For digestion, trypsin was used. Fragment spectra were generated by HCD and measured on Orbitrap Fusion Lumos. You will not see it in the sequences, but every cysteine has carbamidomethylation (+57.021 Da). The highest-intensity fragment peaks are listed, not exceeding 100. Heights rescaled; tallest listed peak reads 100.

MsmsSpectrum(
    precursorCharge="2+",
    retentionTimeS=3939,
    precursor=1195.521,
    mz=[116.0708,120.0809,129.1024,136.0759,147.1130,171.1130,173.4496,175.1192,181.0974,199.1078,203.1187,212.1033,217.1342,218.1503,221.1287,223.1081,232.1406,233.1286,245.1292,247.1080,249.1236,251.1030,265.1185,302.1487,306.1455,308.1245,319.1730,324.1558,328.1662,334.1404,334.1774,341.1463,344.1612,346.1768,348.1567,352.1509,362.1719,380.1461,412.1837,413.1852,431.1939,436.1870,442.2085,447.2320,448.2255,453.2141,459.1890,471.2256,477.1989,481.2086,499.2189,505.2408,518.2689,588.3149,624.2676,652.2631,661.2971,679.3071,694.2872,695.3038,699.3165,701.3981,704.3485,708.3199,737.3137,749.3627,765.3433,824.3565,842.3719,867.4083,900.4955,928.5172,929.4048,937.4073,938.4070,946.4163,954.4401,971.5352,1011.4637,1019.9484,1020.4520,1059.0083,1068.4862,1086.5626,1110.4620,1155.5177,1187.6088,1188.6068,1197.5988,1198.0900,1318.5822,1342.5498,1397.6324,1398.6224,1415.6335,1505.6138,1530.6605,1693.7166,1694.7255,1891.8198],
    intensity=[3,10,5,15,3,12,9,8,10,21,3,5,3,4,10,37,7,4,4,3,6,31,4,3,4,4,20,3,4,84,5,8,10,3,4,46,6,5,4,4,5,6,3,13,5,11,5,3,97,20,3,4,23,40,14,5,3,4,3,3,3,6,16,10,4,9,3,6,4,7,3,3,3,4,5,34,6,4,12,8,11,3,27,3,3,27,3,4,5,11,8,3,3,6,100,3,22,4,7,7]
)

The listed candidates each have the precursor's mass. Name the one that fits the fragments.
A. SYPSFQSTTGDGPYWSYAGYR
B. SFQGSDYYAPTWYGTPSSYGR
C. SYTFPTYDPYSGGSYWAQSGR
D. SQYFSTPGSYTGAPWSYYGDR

C

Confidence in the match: confident, 99%
Ions assigned: F immonium 120.0809, Y immonium 136.0759, int PT-CO 171.1130, y1 175.1192, int PT-H2O 181.0974, int PT 199.1078, int FP-CO 217.1342, int TF-CO 221.1287, a2 223.1081, y2 232.1406, int FP 245.1292, int YT-H2O 247.1080, int TF 249.1236, b2 251.1030, int YT 265.1185, y3-NH3 302.1487, int YSG 308.1245, y3 319.1730, a3 324.1558, int TFP-H2O 328.1662, b3-H2O 334.1404, int PTY-H2O 344.1612, int TFP 346.1768, int PYS 348.1567, b3 352.1509, int PTY 362.1719, int TYD 380.1461, int YTF 412.1837, y4 447.2320, a4 471.2256, int PTYD 477.1989, b4-H2O 481.2086, b4 499.2189, y5 518.2689, b6-H2O 679.3071, y13-H2O^2+ 699.3165, y6 704.3485, y13^2+ 708.3199, int PTYDPY 737.3137, b7-H2O 842.3719, y7 867.4083, y17^2+ 946.4163, y8 954.4401, y9 1011.4637, y18^2+ 1019.9484, y18^2+ M+1 1020.4520, y10 1068.4862, y11 1155.5177, y12 1318.5822, y13-H2O 1397.6324, y13 1415.6335, b14-H2O 1505.6138, y14 1530.6605, y15 1693.7166, y15 M+1 1694.7255, y17 1891.8198